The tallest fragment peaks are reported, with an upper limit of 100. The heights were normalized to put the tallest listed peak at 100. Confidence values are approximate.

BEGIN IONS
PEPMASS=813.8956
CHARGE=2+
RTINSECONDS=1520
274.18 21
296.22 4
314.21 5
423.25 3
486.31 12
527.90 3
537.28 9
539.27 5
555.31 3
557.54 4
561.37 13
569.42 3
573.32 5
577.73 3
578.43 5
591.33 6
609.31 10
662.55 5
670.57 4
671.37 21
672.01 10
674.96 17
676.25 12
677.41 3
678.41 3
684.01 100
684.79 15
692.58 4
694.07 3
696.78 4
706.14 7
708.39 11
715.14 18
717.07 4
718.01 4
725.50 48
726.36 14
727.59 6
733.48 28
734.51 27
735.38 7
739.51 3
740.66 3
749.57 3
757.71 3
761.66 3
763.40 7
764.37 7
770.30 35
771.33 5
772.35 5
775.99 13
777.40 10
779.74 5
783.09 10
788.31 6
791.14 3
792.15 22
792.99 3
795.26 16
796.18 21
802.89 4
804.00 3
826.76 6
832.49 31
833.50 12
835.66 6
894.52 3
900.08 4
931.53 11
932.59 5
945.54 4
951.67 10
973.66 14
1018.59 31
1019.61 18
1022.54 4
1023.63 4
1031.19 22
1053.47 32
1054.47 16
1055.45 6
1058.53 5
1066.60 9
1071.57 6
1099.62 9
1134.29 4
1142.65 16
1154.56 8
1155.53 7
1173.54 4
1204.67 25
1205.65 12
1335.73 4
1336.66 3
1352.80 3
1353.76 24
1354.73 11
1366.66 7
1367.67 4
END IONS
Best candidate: TPSHWSVGVDATDVR
Certainty: 0.99
Theoretical neutral mass: 1625.7798 Da; Precursor error: -1.9 ppm; Share of listed intensity explained: 31%; Backbone bonds with an ion: 10 of 14; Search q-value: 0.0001; Source protein: Phosphotyrosine protein phosphatase I domain-containing protein (Tb09.160.2100, Q38FI3); Location: 139-153; Precursor neutral mass: 1625.777 Da
Ions assigned: 274.18 y2; 423.25 b4; 561.37 y5; 591.33 b5-H2O; 609.31 b5; 671.37 y12++; 676.25 y6; 677.41 y6 M+1; 678.41 b6-H2O; 715.14 y13++; 763.40 y14++; 777.40 b7-H2O; 832.49 y8; 833.50 y8 M+1; 931.53 y9; 932.59 y9 M+1; 951.67 b9; 1018.59 y10; 1019.61 y10 M+1; 1066.60 b10; 1204.67 y11; 1205.65 y11 M+1; 1335.73 b13-H2O; 1336.66 b13-H2O M+1; 1353.76 b13; 1354.73 b13 M+1

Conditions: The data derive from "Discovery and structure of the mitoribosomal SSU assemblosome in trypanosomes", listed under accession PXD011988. The sample was obtained from Trypanosoma brucei brucei TREU927. Experimental condition: strain: TREU927; material: affinity-purified mitoribosomal small subunit assembly intermediate. Proteolysis was carried out with trypsin. Acquired on LTQ Orbitrap Elite. Fragments were measured at unit resolution, so match them within 0.5 m/z.